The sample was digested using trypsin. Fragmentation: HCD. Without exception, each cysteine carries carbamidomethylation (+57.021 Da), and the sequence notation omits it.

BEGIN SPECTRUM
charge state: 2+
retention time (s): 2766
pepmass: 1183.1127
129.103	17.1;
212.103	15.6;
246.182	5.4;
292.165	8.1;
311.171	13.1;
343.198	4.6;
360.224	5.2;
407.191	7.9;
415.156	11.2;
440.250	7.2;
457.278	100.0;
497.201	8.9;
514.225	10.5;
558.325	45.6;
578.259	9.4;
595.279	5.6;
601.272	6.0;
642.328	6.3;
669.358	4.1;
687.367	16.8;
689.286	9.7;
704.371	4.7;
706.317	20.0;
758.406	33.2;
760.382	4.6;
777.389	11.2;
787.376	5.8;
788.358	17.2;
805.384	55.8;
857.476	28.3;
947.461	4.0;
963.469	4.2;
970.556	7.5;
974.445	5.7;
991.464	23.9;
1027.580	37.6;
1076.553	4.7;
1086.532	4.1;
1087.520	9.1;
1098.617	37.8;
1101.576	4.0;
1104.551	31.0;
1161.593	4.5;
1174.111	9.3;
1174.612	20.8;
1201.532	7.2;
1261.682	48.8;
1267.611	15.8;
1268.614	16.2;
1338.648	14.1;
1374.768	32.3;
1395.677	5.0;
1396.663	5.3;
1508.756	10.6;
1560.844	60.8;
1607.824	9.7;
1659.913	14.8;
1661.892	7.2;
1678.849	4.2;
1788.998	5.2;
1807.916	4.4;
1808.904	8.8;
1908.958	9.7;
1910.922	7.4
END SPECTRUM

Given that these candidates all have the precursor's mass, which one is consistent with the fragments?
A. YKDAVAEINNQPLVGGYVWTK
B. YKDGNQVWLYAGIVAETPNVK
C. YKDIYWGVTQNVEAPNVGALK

YKDGNQVWLYAGIVAETPNVK, candidate B.

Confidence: firm
What each peak is: 129.103 is y1-18, 212.103 is int. PN, 246.182 is y2, 292.165 is b2, 311.171 is int. PNV, 343.198 is y3-17, 360.224 is y3, 407.191 is b3, 415.156 is int. DGNQ, 440.250 is y4-17, 457.278 is y4, 558.325 is y5, 578.259 is b5, 669.358 is y6-18, 687.367 is y6, 689.286 is b6-17, 706.317 is b6, 758.406 is y7, 777.389 is a7, 787.376 is b7-18, 788.358 is b7-17, 805.384 is b7, 857.476 is y8, 963.469 is a8, 970.556 is y9, 974.445 is b8-17, 991.464 is b8, 1027.580 is y10, 1076.553 is a9, 1086.532 is b9-18, 1087.520 is b9-17, 1098.617 is y11, 1101.576 is y20^2, 1104.551 is b9, 1174.111 is prec-18^2, 1174.612 is prec-17^2, 1261.682 is y12, 1267.611 is b10, 1268.614 is b10+i, 1338.648 is b11, 1374.768 is y13, 1395.677 is b12, 1508.756 is b13, 1560.844 is y14, 1607.824 is b14, 1659.913 is y15, 1678.849 is b15, 1807.916 is b16, 1908.958 is b17